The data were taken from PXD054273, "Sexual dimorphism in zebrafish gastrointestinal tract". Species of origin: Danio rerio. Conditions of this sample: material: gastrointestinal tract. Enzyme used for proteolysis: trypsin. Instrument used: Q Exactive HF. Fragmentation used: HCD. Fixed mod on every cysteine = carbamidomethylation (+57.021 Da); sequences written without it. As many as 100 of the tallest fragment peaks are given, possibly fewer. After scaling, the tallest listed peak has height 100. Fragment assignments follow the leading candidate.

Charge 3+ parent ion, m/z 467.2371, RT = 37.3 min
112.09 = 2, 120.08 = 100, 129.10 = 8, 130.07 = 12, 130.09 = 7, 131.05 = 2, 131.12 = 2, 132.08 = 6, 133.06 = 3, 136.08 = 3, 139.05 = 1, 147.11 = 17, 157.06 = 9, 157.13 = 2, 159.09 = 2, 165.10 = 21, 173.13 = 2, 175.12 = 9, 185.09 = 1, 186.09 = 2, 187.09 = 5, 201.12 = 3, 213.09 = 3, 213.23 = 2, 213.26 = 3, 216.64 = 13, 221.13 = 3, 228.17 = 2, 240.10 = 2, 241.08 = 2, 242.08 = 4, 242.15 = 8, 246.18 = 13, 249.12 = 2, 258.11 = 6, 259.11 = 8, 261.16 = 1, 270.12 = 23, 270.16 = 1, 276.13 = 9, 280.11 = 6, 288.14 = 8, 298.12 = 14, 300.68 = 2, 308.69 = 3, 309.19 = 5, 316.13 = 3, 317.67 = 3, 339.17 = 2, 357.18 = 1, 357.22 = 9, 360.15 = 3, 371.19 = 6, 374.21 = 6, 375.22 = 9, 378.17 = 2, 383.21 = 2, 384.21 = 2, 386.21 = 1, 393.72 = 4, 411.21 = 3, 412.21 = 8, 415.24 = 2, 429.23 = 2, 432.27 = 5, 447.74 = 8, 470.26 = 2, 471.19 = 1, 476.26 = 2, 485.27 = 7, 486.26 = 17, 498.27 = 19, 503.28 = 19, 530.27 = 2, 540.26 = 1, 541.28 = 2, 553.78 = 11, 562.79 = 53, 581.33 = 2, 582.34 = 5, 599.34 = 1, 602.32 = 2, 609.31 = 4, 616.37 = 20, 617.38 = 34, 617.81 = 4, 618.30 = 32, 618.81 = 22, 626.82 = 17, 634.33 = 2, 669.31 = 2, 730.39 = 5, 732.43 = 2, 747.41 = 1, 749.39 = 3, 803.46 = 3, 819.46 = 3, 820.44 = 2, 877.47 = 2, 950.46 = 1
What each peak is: [(175.12, "y1"), (432.27, "y3"), (216.64, "y3++"), (634.33, "y5"), (317.67, "y5++"), (747.41, "y6"), (374.21, "y6++"), (447.74, "y7++"), (498.27, "y8++"), (562.79, "y9++"), (626.82, "y10++"), (276.13, "b2"), (415.24, "y3-NH3"), (530.27, "y4-NH3"), (730.39, "y6-NH3"), (553.78, "y9-H2O++"), (617.81, "y10-H2O++"), (259.11, "b2-NH3"), (173.13, "internal-LS-CO"), (201.12, "internal-LS"), (221.13, "internal-TF-CO"), (240.10, "internal-QE-H2O"), (249.12, "internal-TF"), (258.11, "internal-QE"), (261.16, "internal-FL"), (360.15, "internal-ETF-H2O"), (378.17, "internal-ETF"), (112.09, "Imm-R-NH3"), (120.08, "Imm-F")]
Assignment: FQETFLSDTRR (99%)
Molecular formula: C61H94N18O20 | Calculated mass: 1398.6892 Da | Precursor mass error: +0.2 ppm | Explained intensity: 40% | Cleavages seen: 8 of 10 | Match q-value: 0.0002 | From protein: Serpin B6 (serpinb1l3, Q7T309) | Protein positions: 101-111 | Organism: Danio rerio